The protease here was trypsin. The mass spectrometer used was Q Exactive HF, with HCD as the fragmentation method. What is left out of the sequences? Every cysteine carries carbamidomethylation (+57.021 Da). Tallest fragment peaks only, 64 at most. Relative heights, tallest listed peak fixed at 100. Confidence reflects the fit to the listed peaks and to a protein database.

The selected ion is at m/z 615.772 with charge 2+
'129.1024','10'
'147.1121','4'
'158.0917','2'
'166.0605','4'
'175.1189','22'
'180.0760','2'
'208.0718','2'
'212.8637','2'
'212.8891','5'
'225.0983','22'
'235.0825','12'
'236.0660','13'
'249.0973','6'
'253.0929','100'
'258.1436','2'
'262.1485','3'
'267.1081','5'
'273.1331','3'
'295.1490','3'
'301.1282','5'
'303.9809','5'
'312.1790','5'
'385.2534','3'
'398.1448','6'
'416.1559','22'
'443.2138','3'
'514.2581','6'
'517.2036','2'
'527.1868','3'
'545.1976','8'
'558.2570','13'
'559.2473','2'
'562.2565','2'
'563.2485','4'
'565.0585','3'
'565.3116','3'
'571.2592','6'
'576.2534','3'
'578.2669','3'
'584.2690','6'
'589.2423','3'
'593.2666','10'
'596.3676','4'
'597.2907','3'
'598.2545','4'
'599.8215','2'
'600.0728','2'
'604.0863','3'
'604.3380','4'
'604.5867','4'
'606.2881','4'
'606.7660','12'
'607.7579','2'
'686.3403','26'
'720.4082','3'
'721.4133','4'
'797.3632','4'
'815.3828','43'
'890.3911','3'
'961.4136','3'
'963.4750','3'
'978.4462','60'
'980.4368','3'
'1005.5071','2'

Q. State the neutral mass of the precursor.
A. Computed: 1229.529 Da. Method: (m/z − 1.00728) × 2.

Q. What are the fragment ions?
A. {"175.12": "y1 +R", "312.18": "y2 +H", "443.21": "y3 +M", "514.26": "y4 +A", "686.34": "y6 +AT", "815.38": "y7 +E", "978.45": "y8 +Y", "558.26": "y9++ +H", "253.09": "b2 +DH", "416.16": "b3 +Y", "545.20": "b4 +E", "158.09": "y1-NH3", "295.15": "y2-NH3", "597.29": "y5-H2O", "961.41": "y8-NH3", "235.08": "b2-H2O", "398.14": "b3-H2O", "527.19": "b4-H2O", "225.10": "a2", "517.20": "a4", "606.77": "parent-H2O++", "273.13": "int HY-CO", "301.13": "int HY"}

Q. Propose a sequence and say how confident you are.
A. DHYEATAMHR (prob. 99%)

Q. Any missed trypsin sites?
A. No, none.

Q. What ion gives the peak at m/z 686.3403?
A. You are looking at y6 at m/z 686.3403, which corresponds to the last 6 residues (ATAMHR), charge 1+.